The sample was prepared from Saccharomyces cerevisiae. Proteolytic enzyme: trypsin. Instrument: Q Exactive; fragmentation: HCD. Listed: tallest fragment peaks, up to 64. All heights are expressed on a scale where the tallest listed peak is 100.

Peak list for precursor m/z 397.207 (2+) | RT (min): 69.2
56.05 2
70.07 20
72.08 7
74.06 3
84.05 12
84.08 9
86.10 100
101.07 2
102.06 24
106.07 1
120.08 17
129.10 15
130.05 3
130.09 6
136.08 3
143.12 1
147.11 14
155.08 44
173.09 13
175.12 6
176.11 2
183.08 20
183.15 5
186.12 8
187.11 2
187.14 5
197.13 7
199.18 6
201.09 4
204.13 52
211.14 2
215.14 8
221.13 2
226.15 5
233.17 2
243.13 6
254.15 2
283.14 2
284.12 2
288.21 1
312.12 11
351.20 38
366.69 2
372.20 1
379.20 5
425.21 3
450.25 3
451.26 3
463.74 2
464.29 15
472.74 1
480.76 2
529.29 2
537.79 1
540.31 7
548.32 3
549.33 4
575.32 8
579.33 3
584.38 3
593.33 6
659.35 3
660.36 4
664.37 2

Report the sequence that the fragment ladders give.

Charge 2+ and m/z 397.207 put the neutral mass of the precursor at 792.399 Da.

From the C-terminus, the y series, with water plus one proton (19.018) as its origin:
y1 147.11: +128.09 = K
y2 204.13: +57.02 = G
y3 351.20: +147.07 = F
y4 464.29: +113.09 = L/I
y5 593.33: +129.04 = E
y6 664.37: +71.04 = A
From: last y ion; to: whole peptide (MH+); difference: 129.04 = E

Peptide matched to the spectrum: EAELFGK, computed mass 792.402 Da. The steps do not tell L from I, so the letters chosen there are not shown by the ladders.

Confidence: 99%
Fragment ions:
* 147.11 = y1
* 204.13 = y2
* 351.20 = y3
* 464.29 = y4
* 593.33 = y5
* 664.37 = y6
* 201.09 = b2
* 129.10 = y1-H2O
* 130.09 = y1-NH3
* 186.12 = y2-H2O
* 187.11 = y2-NH3
* 575.32 = y5-H2O
* 183.08 = b2-H2O
* 312.12 = b3-H2O
* 425.21 = b4-H2O
* 102.06 = a1
* 173.09 = a2
* 215.14 = internal EL-CO
* 243.13 = internal EL
* 84.05 = immonium E-H2O
* 84.08 = immonium K-NH3
* 86.10 = immonium L/I
* 120.08 = immonium F